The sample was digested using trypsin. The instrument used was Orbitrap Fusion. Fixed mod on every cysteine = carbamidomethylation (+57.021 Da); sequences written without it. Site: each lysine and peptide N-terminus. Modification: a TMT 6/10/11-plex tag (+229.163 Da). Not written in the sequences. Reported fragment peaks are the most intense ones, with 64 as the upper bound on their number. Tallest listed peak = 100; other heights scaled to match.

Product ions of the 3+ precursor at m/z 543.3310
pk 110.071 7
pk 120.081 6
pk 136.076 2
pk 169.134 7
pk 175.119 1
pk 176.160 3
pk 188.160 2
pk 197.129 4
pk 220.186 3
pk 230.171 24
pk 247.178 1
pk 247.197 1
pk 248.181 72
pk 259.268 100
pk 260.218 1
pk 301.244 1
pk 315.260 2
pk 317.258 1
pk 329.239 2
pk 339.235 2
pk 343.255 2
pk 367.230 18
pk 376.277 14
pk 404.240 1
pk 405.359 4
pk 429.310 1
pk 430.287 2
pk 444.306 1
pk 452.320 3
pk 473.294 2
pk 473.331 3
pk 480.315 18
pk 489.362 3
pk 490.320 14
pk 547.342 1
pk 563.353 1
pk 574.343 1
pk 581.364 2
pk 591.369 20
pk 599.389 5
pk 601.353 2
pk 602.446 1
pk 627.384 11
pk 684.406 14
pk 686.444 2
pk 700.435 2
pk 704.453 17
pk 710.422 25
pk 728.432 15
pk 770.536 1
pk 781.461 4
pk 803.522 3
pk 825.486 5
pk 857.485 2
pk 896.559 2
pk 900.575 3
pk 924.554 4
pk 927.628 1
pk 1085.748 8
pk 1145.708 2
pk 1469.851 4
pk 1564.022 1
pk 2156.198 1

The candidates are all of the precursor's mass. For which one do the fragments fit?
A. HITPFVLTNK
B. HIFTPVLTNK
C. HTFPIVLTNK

Option B.

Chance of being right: 0.90
Peaks accounted for: [(110.071, "imm(H)"), (120.081, "imm(F)"), (230.171, "whole tag"), (339.235, "a_1+"), (367.230, "b_1+"), (376.277, "y_1+"), (404.240, "b_5-H2O++"), (452.320, "a_2+"), (473.294, "y_2-NH3+"), (480.315, "b_2+"), (490.320, "y_2+"), (574.343, "y_3-NH3+"), (591.369, "y_3+"), (599.389, "a_3+"), (627.384, "b_3+"), (686.444, "y_4-H2O+"), (700.435, "a_4+"), (704.453, "y_4+"), (710.422, "b_4-H2O+"), (728.432, "b_4+"), (803.522, "y_5+"), (825.486, "b_5+"), (896.559, "a_6+"), (900.575, "y_6+"), (924.554, "b_6+")]